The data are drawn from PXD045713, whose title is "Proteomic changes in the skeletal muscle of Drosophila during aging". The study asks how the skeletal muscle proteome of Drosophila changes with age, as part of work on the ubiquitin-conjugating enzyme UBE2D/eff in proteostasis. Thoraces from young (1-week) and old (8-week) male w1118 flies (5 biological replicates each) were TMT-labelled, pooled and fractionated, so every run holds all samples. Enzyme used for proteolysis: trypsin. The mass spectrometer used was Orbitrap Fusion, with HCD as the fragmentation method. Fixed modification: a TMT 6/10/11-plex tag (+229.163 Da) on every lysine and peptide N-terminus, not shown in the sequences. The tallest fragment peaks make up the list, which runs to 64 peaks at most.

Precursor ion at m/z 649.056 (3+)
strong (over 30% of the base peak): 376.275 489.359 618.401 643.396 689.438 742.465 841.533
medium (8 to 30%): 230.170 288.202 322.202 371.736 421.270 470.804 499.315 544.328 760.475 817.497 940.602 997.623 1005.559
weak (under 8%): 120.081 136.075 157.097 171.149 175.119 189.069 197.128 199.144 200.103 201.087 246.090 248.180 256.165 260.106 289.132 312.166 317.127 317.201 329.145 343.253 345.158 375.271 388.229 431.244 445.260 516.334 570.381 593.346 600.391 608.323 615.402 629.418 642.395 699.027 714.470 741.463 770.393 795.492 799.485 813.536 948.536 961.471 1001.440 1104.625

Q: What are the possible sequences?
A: SGGIVVVVGMGAAEIK
Probability: 0.99

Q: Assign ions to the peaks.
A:
157.097: internal-VG
171.149: internal-VV-CO
189.069: internal-GM
199.144: internal-VV
200.103: internal-GAA
201.087: internal-AE
230.170: intact tag
246.090: internal-GMG
256.165: internal-VVG
260.106: internal-MGA
317.127: internal-GMGA
317.201: b1
329.145: internal-GAAE
345.158: internal-VGMG
371.736: y5-H2O(2+)
376.275: y1
431.244: b3
489.359: y2
516.334: a4
544.328: b4
593.346: y10-H2O(2+)
600.391: y3-H2O
615.402: a5
618.401: y3
643.396: b5
689.438: y4
714.470: a6
742.465: b6
760.475: y5
799.485: y6-H2O
813.536: a7
817.497: y6
841.533: b7
940.602: b8
948.536: y7
997.623: b9
1005.559: y8
1104.625: y9